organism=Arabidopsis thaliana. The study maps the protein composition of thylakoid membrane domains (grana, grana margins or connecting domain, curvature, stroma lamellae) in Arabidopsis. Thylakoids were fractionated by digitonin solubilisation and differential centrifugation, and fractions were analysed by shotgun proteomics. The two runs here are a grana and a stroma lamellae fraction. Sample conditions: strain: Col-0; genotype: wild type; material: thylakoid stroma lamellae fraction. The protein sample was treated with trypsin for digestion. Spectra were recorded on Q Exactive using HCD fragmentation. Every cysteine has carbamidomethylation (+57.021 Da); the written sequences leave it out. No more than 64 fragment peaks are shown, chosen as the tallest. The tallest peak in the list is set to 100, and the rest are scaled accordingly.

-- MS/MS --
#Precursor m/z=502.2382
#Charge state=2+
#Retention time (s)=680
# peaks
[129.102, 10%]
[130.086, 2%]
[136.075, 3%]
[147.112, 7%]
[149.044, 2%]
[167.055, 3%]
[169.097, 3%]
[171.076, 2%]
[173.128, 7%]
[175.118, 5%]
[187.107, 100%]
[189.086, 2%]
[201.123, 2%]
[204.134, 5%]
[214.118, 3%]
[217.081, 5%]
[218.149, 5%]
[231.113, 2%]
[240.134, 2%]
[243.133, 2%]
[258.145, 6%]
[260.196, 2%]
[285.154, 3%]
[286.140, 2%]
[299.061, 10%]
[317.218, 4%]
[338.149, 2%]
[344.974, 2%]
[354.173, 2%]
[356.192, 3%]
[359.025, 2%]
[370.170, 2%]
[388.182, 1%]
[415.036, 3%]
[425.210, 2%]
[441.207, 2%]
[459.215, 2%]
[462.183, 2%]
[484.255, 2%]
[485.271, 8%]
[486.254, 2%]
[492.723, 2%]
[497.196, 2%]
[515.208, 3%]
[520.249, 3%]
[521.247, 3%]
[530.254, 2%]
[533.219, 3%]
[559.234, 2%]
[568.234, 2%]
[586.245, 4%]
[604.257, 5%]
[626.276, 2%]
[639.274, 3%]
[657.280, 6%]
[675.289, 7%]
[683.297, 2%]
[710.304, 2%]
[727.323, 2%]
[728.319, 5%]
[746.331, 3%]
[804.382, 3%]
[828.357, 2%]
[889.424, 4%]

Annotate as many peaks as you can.
mz,ion
187.107,y2+ +PA
258.145,y3+ +A
217.081,b2+ +TD
462.183,b5+ +SSA
533.219,b6+ +A
604.257,b7+ +A
675.289,b8+ +A
746.331,b9+ +A
169.097,y2-H2O+
240.134,y3-H2O+
515.208,b6-H2O+
586.245,b7-H2O+
657.280,b8-H2O+
728.319,b9-H2O+
189.086,a2+
214.118,int(AAA)
285.154,int(AAAA)

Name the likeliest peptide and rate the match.
TDSSAAAAAAPA, very high

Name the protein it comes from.
Photosystem I reaction center subunit II-1, chloroplastic (psaD1, Q9S7H1), residues 48 to 59.